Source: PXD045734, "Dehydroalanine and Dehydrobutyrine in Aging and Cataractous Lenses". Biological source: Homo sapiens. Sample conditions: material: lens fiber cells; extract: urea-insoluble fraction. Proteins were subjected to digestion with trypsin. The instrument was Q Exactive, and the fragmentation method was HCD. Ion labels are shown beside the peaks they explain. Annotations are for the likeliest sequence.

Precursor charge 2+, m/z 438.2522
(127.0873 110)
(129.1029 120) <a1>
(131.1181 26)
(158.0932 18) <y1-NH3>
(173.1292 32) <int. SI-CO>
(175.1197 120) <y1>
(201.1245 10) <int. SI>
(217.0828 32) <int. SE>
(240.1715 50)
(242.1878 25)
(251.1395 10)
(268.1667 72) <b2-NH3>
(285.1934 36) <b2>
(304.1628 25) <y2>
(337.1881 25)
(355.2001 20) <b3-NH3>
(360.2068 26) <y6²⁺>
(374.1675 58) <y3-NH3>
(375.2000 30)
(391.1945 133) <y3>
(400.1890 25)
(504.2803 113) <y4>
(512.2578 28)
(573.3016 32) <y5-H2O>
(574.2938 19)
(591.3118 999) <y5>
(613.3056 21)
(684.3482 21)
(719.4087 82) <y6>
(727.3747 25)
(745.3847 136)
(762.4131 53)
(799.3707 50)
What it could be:
1) (carb)-LKSISER, low, 50%
2) LK(carb)SISER, low, 40%
Protein: Lens fiber major intrinsic protein (MIP, P30301) | Location: 227-233 | Organism: Homo sapiens | Observed mass: 874.490 Da